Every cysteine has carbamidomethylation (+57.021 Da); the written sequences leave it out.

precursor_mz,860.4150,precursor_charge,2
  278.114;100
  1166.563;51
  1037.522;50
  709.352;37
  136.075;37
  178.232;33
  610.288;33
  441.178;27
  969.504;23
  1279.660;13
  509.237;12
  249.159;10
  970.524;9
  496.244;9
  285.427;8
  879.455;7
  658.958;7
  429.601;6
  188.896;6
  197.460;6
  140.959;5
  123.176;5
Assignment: YNYLEGTAVVNGYEK - 0.99
Molecular formula: C78H114N18O26; Mass error: +0.2 ppm; Bonds covered: 8 of 14; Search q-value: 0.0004; Protein: Protein DIS3 homolog (LOC113500872, A0A7E5WAB7); Protein's organism: Trichoplusia ni; Precursor neutral mass: 1718.815 Da
Fragment assignments:
* 136.075 = imm Y
* 278.114 = b2
* 441.178 = b3
* 496.244 = y4
* 610.288 = y5
* 709.352 = y6
* 879.455 = y8
* 1037.522 = y10
* 1166.563 = y11
* 1279.660 = y12

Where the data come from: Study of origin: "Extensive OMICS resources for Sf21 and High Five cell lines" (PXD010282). The study's record names Spodoptera frugiperda and Trichoplusia ni. The peptides result from digestion with trypsin. Peaks come from MaxQuant's processed lists, in which most multiply charged fragments are given as 1+.